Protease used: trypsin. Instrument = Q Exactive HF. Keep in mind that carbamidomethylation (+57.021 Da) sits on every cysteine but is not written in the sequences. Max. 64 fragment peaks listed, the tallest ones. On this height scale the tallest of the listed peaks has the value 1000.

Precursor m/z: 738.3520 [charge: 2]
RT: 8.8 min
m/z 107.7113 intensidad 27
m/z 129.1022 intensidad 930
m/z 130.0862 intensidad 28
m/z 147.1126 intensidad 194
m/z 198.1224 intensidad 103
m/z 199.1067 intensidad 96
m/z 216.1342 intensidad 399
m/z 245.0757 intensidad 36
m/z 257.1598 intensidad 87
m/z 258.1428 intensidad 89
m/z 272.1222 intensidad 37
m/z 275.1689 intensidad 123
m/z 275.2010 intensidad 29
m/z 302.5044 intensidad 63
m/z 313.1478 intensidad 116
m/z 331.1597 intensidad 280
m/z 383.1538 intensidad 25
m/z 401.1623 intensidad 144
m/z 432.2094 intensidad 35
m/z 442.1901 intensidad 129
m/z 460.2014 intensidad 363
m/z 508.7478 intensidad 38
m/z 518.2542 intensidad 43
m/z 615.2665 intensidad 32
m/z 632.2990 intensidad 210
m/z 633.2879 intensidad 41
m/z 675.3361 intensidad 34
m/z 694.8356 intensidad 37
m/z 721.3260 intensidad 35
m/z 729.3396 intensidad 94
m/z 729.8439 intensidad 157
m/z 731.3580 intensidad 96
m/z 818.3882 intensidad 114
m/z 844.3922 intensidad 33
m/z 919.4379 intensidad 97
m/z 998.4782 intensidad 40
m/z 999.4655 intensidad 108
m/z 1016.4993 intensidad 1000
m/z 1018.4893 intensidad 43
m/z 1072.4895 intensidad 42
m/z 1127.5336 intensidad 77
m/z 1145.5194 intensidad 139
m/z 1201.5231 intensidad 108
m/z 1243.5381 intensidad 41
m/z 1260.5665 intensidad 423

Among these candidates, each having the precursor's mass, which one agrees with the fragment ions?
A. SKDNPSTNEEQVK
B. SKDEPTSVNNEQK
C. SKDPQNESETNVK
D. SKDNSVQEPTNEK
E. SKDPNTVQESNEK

(B)
b and y ions matched to peaks: 6 for A, 17 for B, 5 for C, 5 for D and 6 for E.

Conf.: near certain
Fragment matches:
147.1126  y1
275.1689  y2
518.2542  y4
632.2990  y5
731.3580  y6
818.3882  y7
919.4379  y8
1016.4993  y9
508.7478  y9 2+
1145.5194  y10
1260.5665  y11
694.8356  y12 2+
216.1342  b2
331.1597  b3
460.2014  b4
844.3922  b8
1072.4895  b10
1201.5231  b11
129.1022  y1-H2O
130.0862  y1-NH3
257.1598  y2-H2O
258.1428  y2-NH3
615.2665  y5-NH3
998.4782  y9-H2O
999.4655  y9-NH3
1127.5336  y10-H2O
1243.5381  y11-NH3
198.1224  b2-H2O
199.1067  b2-NH3
313.1478  b3-H2O
442.1901  b4-H2O
432.2094  a4
729.3396  prec-H2O 2+
729.8439  prec-NH3 2+
245.0757  DE internal